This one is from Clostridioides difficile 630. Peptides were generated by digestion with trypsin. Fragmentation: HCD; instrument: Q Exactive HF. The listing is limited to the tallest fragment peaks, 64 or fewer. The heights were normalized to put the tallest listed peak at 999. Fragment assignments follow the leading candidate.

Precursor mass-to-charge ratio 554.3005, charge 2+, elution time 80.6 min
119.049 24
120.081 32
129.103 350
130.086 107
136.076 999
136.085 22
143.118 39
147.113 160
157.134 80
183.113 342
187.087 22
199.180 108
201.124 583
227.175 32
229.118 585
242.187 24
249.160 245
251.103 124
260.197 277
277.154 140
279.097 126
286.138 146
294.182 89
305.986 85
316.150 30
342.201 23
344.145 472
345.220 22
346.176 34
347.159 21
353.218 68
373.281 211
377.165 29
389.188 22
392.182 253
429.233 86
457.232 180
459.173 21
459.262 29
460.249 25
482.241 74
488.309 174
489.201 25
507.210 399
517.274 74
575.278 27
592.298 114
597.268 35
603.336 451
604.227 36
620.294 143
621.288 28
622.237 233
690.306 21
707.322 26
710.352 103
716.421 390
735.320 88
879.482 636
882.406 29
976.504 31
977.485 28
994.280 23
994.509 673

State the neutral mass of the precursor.
1106.586 Da, from (m/z − 1.00728) × 2.

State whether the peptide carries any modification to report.
No, none to report.

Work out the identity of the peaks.
y1 (147.113); y2 (260.197); y3 (373.281); y4 (488.309); y5 (603.336); y6 (716.421); y7 (879.482); y8 (994.509); b2 (229.118); b3 (392.182); b5 (620.294); b6 (735.320); y1-18 (129.103); y1-17 (130.086); y2-18 (242.187); y8-18 (976.504); y8-17 (977.485); a2 (201.124); a5 (592.298); a6 (707.322); IL-28 internal (199.180); IL internal (227.175); YI-28 internal (249.160); DY-28 internal (251.103); YI internal (277.154); DY internal (279.097); DIL internal (342.201); IDD internal (344.145); IDDI internal (457.232); DYID internal (507.210); imm Y (136.076)

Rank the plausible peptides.
IDYIDDILK
Reliability: very high, 99%
Close rivals: none

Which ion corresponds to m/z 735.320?
The peak at m/z 735.320 is assigned to b6, which represents the first 6 residues (IDYIDD), charge 1+.

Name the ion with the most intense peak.
At m/z 136.076 the ion is imm Y, which denotes the immonium ion of tyrosine.